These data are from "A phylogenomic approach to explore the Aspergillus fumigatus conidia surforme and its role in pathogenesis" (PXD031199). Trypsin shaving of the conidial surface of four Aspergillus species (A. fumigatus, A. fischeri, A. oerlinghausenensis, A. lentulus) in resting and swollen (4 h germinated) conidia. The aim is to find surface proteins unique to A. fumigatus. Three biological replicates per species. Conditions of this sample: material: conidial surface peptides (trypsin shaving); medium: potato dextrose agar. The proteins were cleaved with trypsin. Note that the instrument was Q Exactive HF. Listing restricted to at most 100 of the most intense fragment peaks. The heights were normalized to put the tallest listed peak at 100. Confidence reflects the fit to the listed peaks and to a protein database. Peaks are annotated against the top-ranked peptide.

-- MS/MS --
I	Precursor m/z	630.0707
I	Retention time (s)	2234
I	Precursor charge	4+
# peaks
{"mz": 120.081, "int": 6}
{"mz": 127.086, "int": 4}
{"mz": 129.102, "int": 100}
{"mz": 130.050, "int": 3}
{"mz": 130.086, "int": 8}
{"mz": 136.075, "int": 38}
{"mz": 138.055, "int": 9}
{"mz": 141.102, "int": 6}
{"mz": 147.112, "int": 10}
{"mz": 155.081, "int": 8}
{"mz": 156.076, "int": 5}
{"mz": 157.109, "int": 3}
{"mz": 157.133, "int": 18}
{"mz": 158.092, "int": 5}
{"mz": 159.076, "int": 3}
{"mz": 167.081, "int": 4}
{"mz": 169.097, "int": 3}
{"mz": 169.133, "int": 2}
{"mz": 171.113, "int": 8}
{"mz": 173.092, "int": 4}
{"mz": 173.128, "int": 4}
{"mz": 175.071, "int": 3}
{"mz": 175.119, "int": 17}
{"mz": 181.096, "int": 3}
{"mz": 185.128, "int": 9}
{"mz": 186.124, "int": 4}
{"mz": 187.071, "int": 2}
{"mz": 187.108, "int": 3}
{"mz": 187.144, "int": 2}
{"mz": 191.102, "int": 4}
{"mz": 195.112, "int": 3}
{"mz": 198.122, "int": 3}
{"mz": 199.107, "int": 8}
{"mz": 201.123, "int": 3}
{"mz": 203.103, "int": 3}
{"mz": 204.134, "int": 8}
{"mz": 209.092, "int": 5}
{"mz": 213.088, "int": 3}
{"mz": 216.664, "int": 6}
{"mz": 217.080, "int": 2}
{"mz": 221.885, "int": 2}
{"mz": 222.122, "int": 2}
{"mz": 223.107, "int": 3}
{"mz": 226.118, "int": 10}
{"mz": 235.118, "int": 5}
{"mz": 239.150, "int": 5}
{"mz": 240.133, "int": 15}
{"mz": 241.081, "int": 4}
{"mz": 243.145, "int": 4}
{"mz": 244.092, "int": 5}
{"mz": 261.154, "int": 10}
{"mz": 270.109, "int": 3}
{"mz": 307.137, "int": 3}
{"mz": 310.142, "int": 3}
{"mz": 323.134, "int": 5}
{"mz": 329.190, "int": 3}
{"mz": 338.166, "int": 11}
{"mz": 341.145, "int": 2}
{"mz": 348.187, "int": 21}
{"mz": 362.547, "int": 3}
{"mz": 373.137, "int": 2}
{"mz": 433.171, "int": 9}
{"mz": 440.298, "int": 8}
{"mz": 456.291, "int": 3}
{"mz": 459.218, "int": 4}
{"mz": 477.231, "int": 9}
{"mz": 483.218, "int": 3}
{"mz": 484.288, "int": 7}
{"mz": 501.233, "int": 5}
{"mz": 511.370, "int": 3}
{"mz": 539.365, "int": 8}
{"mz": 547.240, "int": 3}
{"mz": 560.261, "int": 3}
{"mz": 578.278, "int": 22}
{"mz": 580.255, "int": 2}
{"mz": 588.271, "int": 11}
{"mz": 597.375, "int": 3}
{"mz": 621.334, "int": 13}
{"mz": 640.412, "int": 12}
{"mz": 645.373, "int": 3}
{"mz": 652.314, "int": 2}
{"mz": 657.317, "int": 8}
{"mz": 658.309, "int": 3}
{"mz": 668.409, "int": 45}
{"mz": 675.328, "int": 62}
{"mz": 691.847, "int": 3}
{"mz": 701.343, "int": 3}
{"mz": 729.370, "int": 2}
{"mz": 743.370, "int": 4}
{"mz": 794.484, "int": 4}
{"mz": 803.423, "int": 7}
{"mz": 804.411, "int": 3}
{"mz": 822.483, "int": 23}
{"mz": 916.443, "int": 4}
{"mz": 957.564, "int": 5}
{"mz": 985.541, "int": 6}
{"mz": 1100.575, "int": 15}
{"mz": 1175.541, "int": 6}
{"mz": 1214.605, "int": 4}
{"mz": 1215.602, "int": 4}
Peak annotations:
ion	m/z
y1	147.112
y2	204.134
y3	261.154
y4	348.187
y5	477.231
y6	578.278
y7	675.328
y7++	338.166
y8	803.423
y12	1175.541
y12++	588.271
b2	185.128
b4	440.298
b5	539.365
b6	668.409
b8	822.483
b9	985.541
b10	1100.575
b11	1214.605
y1-H2O	129.102
y1-NH3	130.086
y2-H2O	186.124
y2-NH3	187.108
y3-H2O	243.145
y5-H2O	459.218
y6-H2O	560.261
y7-H2O	657.317
y7-NH3	658.309
b13-NH3++	691.847
a2	157.133
a5	511.370
a6	640.412
a8	794.484
internal-PG-CO	127.086
internal-PG	155.081
internal-GE-CO	159.076
internal-PT-CO	171.113
internal-PT-H2O	181.096
internal-GE	187.071
internal-PT	199.107
internal-ES	217.080
internal-GGE	244.092
internal-GGEE	373.137
internal-PGYD	433.171
internal-VRVE	484.288
immonium Y	136.075
b11 isotope	1215.602
Top hit: ALVRVEPGYDNKGGEEKPTESGGK (confidence 99%)
Precursor error: +1.2 ppm | Explained intensity: 71% | Cleavages seen: 17 of 23 | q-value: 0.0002